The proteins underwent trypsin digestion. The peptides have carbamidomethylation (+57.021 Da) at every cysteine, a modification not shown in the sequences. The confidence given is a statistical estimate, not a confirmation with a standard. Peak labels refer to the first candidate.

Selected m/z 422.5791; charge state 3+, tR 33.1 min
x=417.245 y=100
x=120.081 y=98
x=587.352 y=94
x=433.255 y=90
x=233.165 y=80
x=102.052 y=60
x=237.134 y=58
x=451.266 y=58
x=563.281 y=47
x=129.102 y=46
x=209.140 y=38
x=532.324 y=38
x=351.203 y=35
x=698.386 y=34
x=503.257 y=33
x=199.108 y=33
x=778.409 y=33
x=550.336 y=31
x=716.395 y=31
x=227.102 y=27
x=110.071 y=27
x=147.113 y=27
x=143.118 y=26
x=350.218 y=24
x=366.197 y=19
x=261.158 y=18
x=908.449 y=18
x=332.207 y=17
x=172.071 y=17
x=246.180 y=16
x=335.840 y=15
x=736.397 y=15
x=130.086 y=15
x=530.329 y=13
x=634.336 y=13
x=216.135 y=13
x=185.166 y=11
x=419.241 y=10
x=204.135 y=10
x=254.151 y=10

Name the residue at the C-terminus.
Lysine (K).

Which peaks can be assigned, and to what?
y1 +K 147.113
y2 +V 246.180
y4 +GN 417.245
y5 +I 530.329
y6 +G 587.352
y7 +E 716.395
b2 +HV 237.134
b3 +I 350.218
b4 +T 451.266
b5 +V 550.336
b7 +EG 736.397
y1-H2O 129.102
y1-NH3 130.086
y7-H2O 698.386
b3-H2O 332.207
b4-H2O 433.255
b5-H2O 532.324
a2 209.140
int(GN) 172.071
imm. H 110.071

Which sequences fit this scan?
HVITVEGIGNVK, probability 99%

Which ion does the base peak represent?
m/z 417.245, ion y4, the last 4 residues (GNVK), charge 1+.